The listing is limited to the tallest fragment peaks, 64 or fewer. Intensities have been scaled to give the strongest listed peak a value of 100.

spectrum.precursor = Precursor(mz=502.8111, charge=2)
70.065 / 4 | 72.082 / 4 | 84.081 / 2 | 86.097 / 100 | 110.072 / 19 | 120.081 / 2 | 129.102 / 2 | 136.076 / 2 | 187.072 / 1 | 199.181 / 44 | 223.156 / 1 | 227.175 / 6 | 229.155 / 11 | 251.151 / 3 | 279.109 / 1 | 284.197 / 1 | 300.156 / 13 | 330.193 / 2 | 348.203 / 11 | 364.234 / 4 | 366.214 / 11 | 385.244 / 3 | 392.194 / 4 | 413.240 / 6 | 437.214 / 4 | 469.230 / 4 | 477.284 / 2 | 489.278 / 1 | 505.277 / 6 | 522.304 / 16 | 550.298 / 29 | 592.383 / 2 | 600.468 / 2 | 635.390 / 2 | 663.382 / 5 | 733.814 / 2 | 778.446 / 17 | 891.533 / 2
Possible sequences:
#1 IIGELIHPI 50%
#2 ILGELIHPI 50%
Labelled peaks for the leading candidate: 70.065 is imm P | 86.097 is imm L/I | 110.072 is imm H | 187.072 is internal GE | 199.181 is a2 | 223.156 is internal IH-CO | 227.175 is b2 | 229.155 is y2 | 251.151 is internal IH | 284.197 is b3 | 300.156 is internal IGE | 348.203 is y3-H2O | 364.234 is internal LIH | 366.214 is y3 | 385.244 is a4 | 413.240 is b4 | 592.383 is y5 | 778.446 is y7 | 891.533 is y8

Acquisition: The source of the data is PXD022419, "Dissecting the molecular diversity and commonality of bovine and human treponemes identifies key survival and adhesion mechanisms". Sample conditions: organism: Treponema phagedenis; material: cell pellet. The protein sample was treated with trypsin for digestion. Instrument of acquisition: Q Exactive.